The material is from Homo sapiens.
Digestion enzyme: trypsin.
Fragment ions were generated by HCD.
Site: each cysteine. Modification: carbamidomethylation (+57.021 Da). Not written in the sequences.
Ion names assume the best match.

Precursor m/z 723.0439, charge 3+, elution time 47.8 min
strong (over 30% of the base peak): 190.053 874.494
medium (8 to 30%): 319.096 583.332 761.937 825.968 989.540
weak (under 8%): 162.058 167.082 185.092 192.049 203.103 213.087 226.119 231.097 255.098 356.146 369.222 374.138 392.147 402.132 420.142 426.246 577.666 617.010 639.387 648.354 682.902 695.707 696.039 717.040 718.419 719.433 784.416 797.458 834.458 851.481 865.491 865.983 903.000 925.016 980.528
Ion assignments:
y3	369.222
y8	851.481
y8++	426.246
y12++	639.387
y13++	682.902
y14++	718.419
y15++	761.937
y16++	797.458
y17++	825.968
y18++	874.494
y18+++	583.332
y19++	925.016
y19+++	617.010
y20++	989.540
b1	190.053
b2	319.096
b3	420.142
y8-NH3	834.458
y18-H2O++	865.491
y18-NH3++	865.983
y20-H2O++	980.528
b2-CH4SO	255.098
b3-CH4SO	356.146
b3-H2O	402.132
a1	162.058
a3	392.147
parent-H2O+++	717.040
int. ET-CO	203.103
int. ET-H2O	213.087
int. PGA	226.119
int. ET	231.097
Suggested sequence: (+42.01)-M(+15.99)ETPGASASSLLLPAASRPPR - 0.99
Modified residues: acetylation on the N-terminus and oxidation on M1
Elemental formula: C92H155N27O31S
Calculated mass: 2166.1103 Da
Precursor mass error: -0.2 ppm
Share of listed intensity explained: 91%
Cleavages seen: 11 of 20
Source protein: Splicing factor ESS-2 homolog (ESS2, Q96DF8)
Position in protein: 1-21
Organism: Homo sapiens
Precursor neutral mass: 2166.110 Da
Order not fixed by the main ion series: S10-L13, P14-R18, P19-R21